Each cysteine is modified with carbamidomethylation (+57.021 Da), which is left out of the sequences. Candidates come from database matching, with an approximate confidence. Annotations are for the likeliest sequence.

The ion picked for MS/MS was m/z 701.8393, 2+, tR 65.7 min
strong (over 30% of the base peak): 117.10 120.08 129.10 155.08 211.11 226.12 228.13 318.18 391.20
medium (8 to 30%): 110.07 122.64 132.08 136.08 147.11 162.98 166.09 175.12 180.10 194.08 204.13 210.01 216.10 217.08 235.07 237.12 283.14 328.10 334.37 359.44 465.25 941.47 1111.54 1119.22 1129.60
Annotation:
147.11	y1 +K
204.13	y2 +G
318.18	y3 +N
465.25	y4 +F
941.47	y8
228.13	b2 +VQ
129.10	y1-H2O
1111.54	y10-CH4SO
211.11	b2-NH3
120.08	immonium F
Sequence: VQSM(ox)LSEFFNGK
Assignment confidence: very high, 99%
Mods: oxidation on M4
Calculated monoisotopic mass: 1401.6599 Da
Intensity explained: 34%
Backbone bonds with an ion: 6 of 11
From protein: Protein heat shock protein Hsp70 (HSP70A, B7FQ84)
Precursor neutral mass: 1401.664 Da

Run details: Taxon: Phaeodactylum tricornutum. Protease for the digest: trypsin. Setup: Q Exactive HF, HCD.